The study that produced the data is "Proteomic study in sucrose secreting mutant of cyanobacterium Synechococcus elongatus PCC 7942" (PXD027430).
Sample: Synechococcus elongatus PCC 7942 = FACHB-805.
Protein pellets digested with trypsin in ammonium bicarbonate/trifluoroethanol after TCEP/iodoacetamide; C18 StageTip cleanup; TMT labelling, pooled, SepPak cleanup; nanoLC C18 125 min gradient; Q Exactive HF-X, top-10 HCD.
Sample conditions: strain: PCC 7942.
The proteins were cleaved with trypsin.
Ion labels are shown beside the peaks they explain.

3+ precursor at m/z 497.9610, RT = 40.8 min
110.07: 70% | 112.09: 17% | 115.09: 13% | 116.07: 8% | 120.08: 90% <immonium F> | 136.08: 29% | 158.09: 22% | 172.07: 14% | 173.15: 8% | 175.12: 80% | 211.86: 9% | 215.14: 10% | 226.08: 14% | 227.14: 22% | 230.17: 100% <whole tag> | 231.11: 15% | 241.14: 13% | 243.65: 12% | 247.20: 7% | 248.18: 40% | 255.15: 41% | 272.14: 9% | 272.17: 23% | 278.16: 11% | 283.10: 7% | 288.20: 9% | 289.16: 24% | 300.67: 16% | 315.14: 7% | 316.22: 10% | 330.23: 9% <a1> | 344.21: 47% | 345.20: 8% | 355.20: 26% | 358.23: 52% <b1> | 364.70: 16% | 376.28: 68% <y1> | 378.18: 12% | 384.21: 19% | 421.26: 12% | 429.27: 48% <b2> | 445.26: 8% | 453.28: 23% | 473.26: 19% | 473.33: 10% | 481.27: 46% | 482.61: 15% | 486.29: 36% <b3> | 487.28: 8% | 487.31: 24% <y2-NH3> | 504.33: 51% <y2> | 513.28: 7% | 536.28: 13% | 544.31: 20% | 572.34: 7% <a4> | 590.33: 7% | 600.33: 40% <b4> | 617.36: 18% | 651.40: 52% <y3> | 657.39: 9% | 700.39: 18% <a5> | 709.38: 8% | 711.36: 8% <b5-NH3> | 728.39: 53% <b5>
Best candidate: [+229.1629]-QAGNQLFQK[+229.1629]
Confidence: very high
Molecular formula: C61[13C]8H112N16[15N]2O18
Precursor error: +0.0 ppm
Intensity explained: 42%
Cleavages seen: 8 of 8
From protein: Allophycocyanin alpha chain (apcA, P06112)
Protein positions: 53-61
Measured neutral mass: 1490.861 Da
Order not fixed by the main ion series: none